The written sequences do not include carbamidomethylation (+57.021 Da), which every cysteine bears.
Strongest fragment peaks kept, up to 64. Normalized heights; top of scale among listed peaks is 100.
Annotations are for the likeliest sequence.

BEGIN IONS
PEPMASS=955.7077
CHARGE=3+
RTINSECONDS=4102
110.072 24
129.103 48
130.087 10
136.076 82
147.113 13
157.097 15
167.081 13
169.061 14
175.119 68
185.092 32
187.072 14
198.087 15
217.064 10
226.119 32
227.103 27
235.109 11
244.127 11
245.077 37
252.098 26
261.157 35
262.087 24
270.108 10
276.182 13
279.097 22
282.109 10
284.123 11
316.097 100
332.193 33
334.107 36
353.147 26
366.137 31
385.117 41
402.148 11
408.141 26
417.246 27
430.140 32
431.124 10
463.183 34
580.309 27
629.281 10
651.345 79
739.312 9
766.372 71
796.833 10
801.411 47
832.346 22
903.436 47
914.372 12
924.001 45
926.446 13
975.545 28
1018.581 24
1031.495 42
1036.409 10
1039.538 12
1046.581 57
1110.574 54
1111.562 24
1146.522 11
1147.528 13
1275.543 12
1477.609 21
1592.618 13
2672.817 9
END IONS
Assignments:
175.119 y1
417.246 y3
580.309 y4
651.345 y5
766.372 y6
903.436 y7
1031.495 y8
1146.522 y9
1275.543 y10
1477.609 y12
739.312 y12²⁺
1592.618 y13
796.833 y13²⁺
832.346 y14²⁺
187.072 b2
334.107 b3
629.281 y10-H2O²⁺
169.061 b2-H2O
270.108 b3-CH4SO
316.097 b3-H2O
430.140 b4-H2O
431.124 b4-NH3
157.097 int PS-CO
167.081 int PS-H2O
185.092 int PS
235.109 int YA
245.077 int DE
262.087 int M[+15.9949]N
279.097 int YD
408.141 int YDE
463.183 int PSYD
110.072 immonium H
136.076 immonium Y
1147.528 y9 isotope
Candidates, best first: {"EGM[+15.9949]NPSYDEYADSDEDQHDAYLER": "confident, 99%"}
Modified residues: oxidation on M3 | Calculated mass: 2864.0991 Da | Error: +0.7 ppm | Backbone bonds with an ion: 14 of 23 | Species: Homo sapiens | Measured neutral mass: 2864.101 Da

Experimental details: Species: Homo sapiens. Conditions of this sample: strain: primary human umbilical vein endothelial cells (HUVEC); material: cells; extract: nuclear protein fraction; treatment: untreated control; method: Q Exactive, data-dependent label-free. Digestion enzyme: trypsin. Note that fragmentation was by HCD.